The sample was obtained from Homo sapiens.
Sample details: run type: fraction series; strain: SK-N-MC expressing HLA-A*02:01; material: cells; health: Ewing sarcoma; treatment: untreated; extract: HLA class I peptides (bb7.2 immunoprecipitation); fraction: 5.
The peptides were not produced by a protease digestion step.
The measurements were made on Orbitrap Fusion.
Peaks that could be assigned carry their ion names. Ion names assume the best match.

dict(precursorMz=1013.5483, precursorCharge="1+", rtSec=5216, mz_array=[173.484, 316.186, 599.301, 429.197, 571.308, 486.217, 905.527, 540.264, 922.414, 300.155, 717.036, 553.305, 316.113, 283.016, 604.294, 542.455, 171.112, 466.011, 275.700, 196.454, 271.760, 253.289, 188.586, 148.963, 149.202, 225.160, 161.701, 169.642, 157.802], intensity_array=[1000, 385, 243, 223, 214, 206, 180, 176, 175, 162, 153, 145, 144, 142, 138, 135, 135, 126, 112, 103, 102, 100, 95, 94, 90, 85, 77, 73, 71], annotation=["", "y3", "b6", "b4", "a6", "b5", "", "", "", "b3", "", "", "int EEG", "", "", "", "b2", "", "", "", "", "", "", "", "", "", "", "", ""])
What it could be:
1) GLEEGLVPSL: 99%
Error: -3.0 ppm | Intensity explained: 34% | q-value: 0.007 | Source protein: Centromere protein F (CENPF, P49454) | Protein's organism: Homo sapiens | Order taken from the database: G1-L2, P8-L10